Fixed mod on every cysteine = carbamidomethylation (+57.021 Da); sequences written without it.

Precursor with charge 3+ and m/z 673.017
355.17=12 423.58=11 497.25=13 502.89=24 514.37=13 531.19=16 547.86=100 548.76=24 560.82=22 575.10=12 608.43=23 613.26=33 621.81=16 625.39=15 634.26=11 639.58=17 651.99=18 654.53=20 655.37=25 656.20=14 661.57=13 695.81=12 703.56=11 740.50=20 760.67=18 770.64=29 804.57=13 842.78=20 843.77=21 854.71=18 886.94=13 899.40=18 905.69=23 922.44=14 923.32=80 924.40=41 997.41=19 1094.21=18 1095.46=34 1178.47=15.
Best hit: YGLGSKDTTPEQLFAVYK
Assignment confidence: 99%
Other contenders: -
Modified residues: none
Theoretical neutral mass: 2016.0204 Da
Matched intensity: 41%
Bonds covered: 9 of 17
Protein's organism: Trichococcus patagoniensis
Precursor neutral mass: 2016.029 Da
Order taken from the database: Y1-G2, G4-S5, K6-T9, F14-V16, Y17-K18
Assignments: y9++ = 547.86 | b11++ = 575.10 | b13++ = 695.81 | y6 = 740.50 | y13++ = 770.64 | y15++ = 842.78 | b16++ = 854.71 | y16++ = 899.40 | b9 = 923.32 | b9 iso1 = 924.40 | y8 = 997.41

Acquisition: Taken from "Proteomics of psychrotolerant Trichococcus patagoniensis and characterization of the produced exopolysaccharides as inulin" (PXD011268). Species: Trichococcus patagoniensis. Sample details: strain: DSM 18806T; material: cells; treatment: growth at 30 °C; extract: French press lysate, in-gel tryptic digest; fraction: gel slice d. Digestion enzyme: trypsin. Fragmentation: CID; instrument: LTQ Orbitrap. The fragment scans are low resolution (about ±0.5 m/z).